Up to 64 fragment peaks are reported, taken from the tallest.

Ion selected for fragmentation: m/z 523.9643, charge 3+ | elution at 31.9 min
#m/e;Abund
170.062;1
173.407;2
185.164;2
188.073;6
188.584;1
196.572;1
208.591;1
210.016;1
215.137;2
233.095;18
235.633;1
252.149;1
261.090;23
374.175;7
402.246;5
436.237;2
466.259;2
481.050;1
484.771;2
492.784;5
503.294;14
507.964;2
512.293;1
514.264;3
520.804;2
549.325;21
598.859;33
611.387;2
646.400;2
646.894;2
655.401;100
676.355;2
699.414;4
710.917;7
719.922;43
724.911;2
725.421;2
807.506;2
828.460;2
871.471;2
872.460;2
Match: MELVLREPVTGLGR - 99%
PTMs: none; Molecular formula: C68H120N20O20S; Calculated mass: 1568.8708 Da; Error: +0.1 ppm; Cleavages seen: 9 of 13; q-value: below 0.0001; Taxon: Ferrimicrobium acidiphilum; Measured neutral mass: 1568.871 Da
Peak annotations:
m/z 655.401: y12++
m/z 719.922: y13++
m/z 598.859: y11++
m/z 261.090: b2+
m/z 549.325: y10++
m/z 233.095: a2+
m/z 503.294: y5+
m/z 374.175: b3+
m/z 710.917: y13-H2O++
m/z 402.246: y4+
m/z 492.784: y9++
m/z 699.414: y7+
m/z 871.471: b7+
m/z 646.894: y12-NH3++
m/z 828.460: y8+
m/z 646.400: y12-H2O++
m/z 436.237: b7++
m/z 252.149: y5++

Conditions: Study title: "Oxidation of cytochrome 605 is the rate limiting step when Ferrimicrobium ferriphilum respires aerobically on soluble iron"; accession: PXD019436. Taxon: Ferrimicrobium acidiphilum DSM 19497. Experimental condition: strain: DSM 19497; material: cells. Proteolysis: trypsin. Acquisition: HCD on Orbitrap Fusion.